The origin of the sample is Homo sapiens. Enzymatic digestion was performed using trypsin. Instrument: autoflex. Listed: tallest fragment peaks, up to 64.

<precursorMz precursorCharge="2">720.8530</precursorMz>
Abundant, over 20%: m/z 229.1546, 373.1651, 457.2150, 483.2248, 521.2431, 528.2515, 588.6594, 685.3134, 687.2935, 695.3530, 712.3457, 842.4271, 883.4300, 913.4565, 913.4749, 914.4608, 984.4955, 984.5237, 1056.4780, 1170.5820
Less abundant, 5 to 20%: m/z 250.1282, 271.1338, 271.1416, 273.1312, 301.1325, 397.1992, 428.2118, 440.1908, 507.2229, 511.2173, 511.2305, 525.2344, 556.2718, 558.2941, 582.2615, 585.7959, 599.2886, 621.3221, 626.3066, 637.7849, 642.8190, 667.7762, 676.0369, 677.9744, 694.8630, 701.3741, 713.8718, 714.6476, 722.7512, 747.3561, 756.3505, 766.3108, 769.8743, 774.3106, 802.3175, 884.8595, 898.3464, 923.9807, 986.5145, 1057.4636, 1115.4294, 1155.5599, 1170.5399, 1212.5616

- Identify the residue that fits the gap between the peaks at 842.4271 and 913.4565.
  The gap is 71.0294, which matches alanine (A), residue mass 71.0371.

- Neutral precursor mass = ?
  From (m/z − 1.00728) × 2 we get 1439.691 Da.

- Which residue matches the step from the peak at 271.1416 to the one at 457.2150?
  The two peaks differ by 186.0734; this matches tryptophan (W), residue mass 186.0793.

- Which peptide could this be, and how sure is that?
  GVNWAAFHPTMPL - almost certain, 99%

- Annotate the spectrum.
  229.15: y2, 271.14: b3, 440.19: b4-17, 457.22: b4, 511.23: b5-17, 528.25: b5, 558.29: y5, 582.26: b6-17, 585.80: y10^2, 599.29: b6, 642.82: y11^2, 695.35: y6, 712.35: precursor-17^2, 842.43: y7, 883.43: b8, 913.46: y8, 984.50: y9, 1170.58: y10, 1212.56: b11

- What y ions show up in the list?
  y2, y5, y6, y7, y8, y9, y10 and y11.